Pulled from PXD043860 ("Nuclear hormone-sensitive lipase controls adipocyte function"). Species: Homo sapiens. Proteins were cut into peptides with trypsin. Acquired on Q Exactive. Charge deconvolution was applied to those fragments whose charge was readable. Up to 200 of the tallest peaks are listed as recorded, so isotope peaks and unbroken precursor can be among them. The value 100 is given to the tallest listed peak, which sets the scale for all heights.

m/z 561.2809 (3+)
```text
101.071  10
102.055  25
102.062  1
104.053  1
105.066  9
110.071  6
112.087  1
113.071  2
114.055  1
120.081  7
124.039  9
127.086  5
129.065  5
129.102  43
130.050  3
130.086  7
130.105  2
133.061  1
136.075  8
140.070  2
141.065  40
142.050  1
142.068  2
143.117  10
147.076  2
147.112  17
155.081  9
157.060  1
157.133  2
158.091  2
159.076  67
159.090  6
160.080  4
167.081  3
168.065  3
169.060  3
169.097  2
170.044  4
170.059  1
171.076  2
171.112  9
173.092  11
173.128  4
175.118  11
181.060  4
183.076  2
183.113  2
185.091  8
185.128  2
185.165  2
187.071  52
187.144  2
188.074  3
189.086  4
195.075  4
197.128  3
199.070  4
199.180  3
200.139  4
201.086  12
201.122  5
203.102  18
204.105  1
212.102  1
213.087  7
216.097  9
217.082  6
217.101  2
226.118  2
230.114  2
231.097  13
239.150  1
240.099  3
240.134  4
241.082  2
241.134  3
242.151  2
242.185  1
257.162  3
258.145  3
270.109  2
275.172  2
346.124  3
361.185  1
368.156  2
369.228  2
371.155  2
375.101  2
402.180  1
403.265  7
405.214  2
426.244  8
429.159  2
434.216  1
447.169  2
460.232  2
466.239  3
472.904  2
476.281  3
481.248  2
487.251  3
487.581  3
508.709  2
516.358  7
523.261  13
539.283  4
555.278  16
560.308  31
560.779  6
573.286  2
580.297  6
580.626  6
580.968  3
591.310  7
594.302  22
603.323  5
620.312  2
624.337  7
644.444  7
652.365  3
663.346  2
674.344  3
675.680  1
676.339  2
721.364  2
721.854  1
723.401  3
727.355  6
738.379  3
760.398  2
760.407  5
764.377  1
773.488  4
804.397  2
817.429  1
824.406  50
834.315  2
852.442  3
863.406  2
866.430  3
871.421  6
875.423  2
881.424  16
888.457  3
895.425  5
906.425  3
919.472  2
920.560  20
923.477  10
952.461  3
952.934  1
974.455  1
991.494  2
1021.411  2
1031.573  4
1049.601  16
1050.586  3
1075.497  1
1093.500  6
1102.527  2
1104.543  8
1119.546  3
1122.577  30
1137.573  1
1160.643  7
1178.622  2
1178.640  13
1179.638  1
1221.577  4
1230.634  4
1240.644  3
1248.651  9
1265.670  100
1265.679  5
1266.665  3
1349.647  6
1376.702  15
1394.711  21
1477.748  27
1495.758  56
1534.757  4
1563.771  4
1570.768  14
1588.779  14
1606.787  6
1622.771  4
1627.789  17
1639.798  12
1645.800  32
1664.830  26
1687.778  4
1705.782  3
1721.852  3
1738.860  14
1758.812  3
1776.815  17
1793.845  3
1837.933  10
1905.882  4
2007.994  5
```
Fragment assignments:
* 147.11 = y1 +K
* 275.17 = y2 +Q
* 403.27 = y3 +K
* 644.44 = y5 +KL
* 773.49 = y6 +E
* 920.56 = y7 +F
* 1049.60 = y8 +E
* 1178.64 = y9 +E
* 1265.67 = y10 +S
* 1394.71 = y11 +E
* 1495.76 = y12 +T
* 187.07 = b2 +GE
* 129.10 = y1-H2O
* 130.09 = y1-NH3
* 257.16 = y2-H2O
* 258.15 = y2-NH3
* 1248.65 = y10-NH3
* 624.34 = y10-H2O^2
* 1376.70 = y11-H2O
* 1477.75 = y12-H2O
* 1606.79 = y13-H2O
* 804.40 = y13-NH3^2
* 169.06 = b2-H2O
* 270.11 = b3-H2O
* 159.08 = a2
* 555.28 = parent-H2O^3
* 346.12 = internal-ESE
* 405.21 = internal-FEK
* 447.17 = internal-ETES
* 101.07 = immonium Q
* 102.06 = immonium E
* 120.08 = immonium F
* 130.11 = y1-H2O 13C
* 160.08 = a2 13C
* 188.07 = b2 13C
* 1179.64 = y9 13C
* 1266.67 = y10 13C
Best match: GETESEEFEKLKQK
Match confidence: 99%
Elemental formula: C72H116N18O28
Theoretical neutral mass: 1680.8206 Da
Precursor mass error: +0.1 ppm
Cleavages seen: 11 of 13
Observed mass: 1680.821 Da